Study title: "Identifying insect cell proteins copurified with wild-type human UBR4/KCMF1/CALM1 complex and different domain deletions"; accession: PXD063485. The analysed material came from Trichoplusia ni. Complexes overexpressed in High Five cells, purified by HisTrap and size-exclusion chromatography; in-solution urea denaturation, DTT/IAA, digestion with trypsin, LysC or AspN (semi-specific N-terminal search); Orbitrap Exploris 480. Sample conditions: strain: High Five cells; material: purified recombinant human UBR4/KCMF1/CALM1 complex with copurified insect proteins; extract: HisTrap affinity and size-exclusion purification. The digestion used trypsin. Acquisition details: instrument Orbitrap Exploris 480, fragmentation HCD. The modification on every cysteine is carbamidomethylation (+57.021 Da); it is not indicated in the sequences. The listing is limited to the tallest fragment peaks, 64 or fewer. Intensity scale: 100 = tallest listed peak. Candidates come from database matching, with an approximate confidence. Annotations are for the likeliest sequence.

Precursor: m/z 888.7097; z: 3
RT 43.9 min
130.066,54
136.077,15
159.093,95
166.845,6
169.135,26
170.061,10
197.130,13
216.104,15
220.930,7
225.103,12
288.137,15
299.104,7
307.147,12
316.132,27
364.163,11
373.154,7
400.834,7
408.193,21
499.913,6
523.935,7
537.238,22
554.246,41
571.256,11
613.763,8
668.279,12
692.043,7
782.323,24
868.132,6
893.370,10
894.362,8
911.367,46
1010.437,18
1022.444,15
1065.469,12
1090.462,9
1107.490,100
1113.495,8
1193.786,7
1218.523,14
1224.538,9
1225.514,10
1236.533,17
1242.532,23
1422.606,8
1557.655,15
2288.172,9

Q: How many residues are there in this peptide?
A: 21 residues long.

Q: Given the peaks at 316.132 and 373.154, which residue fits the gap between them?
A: The distance between the peaks is 57.022, which fits the residue mass of glycine (G), 57.021.

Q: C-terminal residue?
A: Lysine, K.

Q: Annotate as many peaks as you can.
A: 307.147 y2 +CK | 408.193 y3 +T | 537.238 y4 +E | 668.279 y5 +M | 782.323 y6 +N | 911.367 y7 +E | 1010.437 y8 +V | 1107.490 y9 +P | 554.246 y9²⁺ | 1236.533 y10 +E | 1422.606 y11 +W | 316.132 b2 +WE | 373.154 b3 +G | 1242.532 b10 | 1557.655 b12 +WE | 1090.462 y9-NH3 | 1218.523 y10-H2O | 288.137 a2 | 169.135 int. PV-CO | 197.130 int. PV | 364.163 int. PHE | 571.256 int. PVENM | 136.077 imm. Y | 159.093 imm. W

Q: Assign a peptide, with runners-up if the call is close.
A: WEGYPHEQNTWEPVENMETCK, probability 99%

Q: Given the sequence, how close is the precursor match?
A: The expected m/z is 888.7092, making the error +0.6 ppm.

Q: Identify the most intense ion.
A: m/z 1107.490 is y9: the last 9 residues (PVENMETCK), charge 1+.

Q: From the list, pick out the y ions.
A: y2, y3, y4, y5, y6, y7, y8, y9, y10 and y11.